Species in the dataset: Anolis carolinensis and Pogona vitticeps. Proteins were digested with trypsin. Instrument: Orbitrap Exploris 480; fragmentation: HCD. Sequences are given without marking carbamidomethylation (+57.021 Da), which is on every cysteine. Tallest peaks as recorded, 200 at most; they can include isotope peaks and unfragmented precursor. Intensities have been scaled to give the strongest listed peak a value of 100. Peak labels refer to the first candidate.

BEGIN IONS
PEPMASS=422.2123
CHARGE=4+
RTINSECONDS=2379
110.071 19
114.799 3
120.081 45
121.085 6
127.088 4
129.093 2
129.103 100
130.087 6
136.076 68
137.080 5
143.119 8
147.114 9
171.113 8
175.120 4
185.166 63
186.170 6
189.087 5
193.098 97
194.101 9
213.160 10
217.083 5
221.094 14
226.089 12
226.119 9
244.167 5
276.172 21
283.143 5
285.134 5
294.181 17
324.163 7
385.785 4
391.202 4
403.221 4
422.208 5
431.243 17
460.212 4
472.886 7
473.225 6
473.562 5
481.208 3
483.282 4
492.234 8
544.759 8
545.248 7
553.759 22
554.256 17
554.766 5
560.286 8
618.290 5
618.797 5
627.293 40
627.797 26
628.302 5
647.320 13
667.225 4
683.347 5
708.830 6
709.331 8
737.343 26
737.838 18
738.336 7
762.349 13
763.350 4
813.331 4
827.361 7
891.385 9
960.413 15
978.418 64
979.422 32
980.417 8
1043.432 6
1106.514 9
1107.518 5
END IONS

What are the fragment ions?
147.114 -> y1 +K, 294.181 -> y2 +F, 431.243 -> y3 +H, 560.286 -> y4 +E, 647.320 -> y5 +S, 324.163 -> y5 2+, 762.349 -> y6 +D, 891.385 -> y7 +E, 978.418 -> y8 +S, 1106.514 -> y9 +K, 553.759 -> y9 2+, 627.293 -> y10 2+ +F, 708.830 -> y11 2+ +Y, 472.886 -> y11 3+, 737.343 -> y12 2+ +G, 213.160 -> b2 +VI, 129.103 -> y1-H2O, 130.087 -> y1-NH3, 276.172 -> y2-H2O, 960.413 -> y8-H2O, 481.208 -> y8-NH3 2+, 544.759 -> y9-H2O 2+, 545.248 -> y9-NH3 2+, 618.290 -> y10-H2O 2+, 185.166 -> a2, 143.119 -> IG-CO internal, 171.113 -> IG internal, 189.087 -> SE-CO internal, 193.098 -> GY-CO internal, 217.083 -> SE internal, 221.094 -> GY internal, 285.134 -> HF internal, 110.071 -> Imm-H, 120.081 -> Imm-F, 136.076 -> Imm-Y, 121.085 -> Imm-F isotope, 137.080 -> Imm-Y isotope, 186.170 -> a2 isotope, 194.101 -> GY-CO internal isotope, 473.225 -> y11 3+ isotope, 473.562 -> y11 3+ 2nd isotope, 554.256 -> y9 2+ isotope, 627.797 -> y10 2+ isotope, 628.302 -> y10 2+ 2nd isotope, 709.331 -> y11 2+ isotope, 763.350 -> y6 isotope, 979.422 -> y8 isotope, 1107.518 -> y9 isotope

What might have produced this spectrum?
  VIGYFKSEDSEHFK: 0.99

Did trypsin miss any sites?
Yes: after K6 (1 in all).

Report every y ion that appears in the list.
y1, y2, y3, y4, y5, y6, y7, y8, y9, y10, y11 and y12.